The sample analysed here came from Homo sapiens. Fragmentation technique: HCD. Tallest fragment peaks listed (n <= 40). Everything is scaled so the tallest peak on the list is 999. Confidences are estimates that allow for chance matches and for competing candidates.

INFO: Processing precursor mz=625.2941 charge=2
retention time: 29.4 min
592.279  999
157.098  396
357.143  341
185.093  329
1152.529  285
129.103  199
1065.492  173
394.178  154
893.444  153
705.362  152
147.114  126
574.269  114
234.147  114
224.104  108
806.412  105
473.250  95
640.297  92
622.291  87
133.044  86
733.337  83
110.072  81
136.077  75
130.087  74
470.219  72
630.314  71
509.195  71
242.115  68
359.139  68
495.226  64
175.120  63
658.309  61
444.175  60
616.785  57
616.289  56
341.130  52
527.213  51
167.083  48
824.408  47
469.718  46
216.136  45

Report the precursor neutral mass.
The value is 1248.574 Da, the product of (m/z − 1.00728) and 2.

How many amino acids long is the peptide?
12 residues long.

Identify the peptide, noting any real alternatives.
PSGDSTLPTC[Carbamidomethyl]SK
ID confidence: 99%

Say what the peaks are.
147.114 → y_1
234.147 → y_2
394.178 → y_3
495.226 → y_4
592.279 → y_5
705.362 → y_6
806.412 → y_7
893.444 → y_8
1065.492 → y_10
1152.529 → y_11
185.093 → b_2
242.115 → b_3
357.143 → b_4
444.175 → b_5
658.309 → b_7
129.103 → y_1-18
130.087 → y_1-17
216.136 → y_2-18
574.269 → y_5-18
167.083 → b_2-18
224.104 → b_3-18
527.213 → b_6-18
640.297 → b_7-18
157.098 → a_2
630.314 → a_7
616.289 → precursor-18^2+
616.785 → precursor-17^2+
341.130 → internal PTC[Carbamidomethyl]-18
359.139 → internal PTC[Carbamidomethyl]
133.044 → imm. C(cam)

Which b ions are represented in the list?
b2, b3, b4, b5 and b7.

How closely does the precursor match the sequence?
With a calculated m/z of 625.2901, the error comes to +6.4 ppm.

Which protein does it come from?
Nucleolar protein 58 (NOP58, Q9Y2X3), residues 430 to 441.

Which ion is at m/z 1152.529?
The annotation at m/z 1152.529 is y_11, which stands for the last 11 residues (SGDSTLPTCSK), charge 1+.